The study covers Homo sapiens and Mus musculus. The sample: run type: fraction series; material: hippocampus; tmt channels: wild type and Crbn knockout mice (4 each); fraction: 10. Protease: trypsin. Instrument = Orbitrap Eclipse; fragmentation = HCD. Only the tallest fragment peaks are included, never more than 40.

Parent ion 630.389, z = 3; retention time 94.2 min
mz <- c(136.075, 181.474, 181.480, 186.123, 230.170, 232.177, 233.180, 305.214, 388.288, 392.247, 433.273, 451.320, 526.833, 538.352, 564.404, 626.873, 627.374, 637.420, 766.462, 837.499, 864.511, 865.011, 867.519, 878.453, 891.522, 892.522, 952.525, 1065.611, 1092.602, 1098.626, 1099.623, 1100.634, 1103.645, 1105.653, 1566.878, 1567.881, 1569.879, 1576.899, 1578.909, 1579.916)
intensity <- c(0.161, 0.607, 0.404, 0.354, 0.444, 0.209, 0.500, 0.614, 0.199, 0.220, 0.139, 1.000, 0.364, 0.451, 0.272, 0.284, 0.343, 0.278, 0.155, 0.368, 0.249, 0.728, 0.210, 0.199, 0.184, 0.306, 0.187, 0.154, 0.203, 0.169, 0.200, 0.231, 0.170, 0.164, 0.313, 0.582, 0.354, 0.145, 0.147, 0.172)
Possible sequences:
1) (+304.21)-SK(+304.21)LDAEVSK(+304.21), probability 0.99
Chemical formula: C65[13C]21H148N14[15N]6O25 | Theoretical neutral mass: 1888.1451 Da | Precursor neutral mass: 1888.145 Da
Ions assigned:
451.32: y1 +K(+304.21)
538.35: y2 +S
637.42: y3 +V
766.46: y4 +E
837.50: y5 +A
952.53: y6 +D
1065.61: y7 +L
392.25: b1 +(+304.21)-S
526.83: b4++ +K(+304.21)LD
626.87: b6++ +AE
305.21: intact tag
627.37: b6++ M+1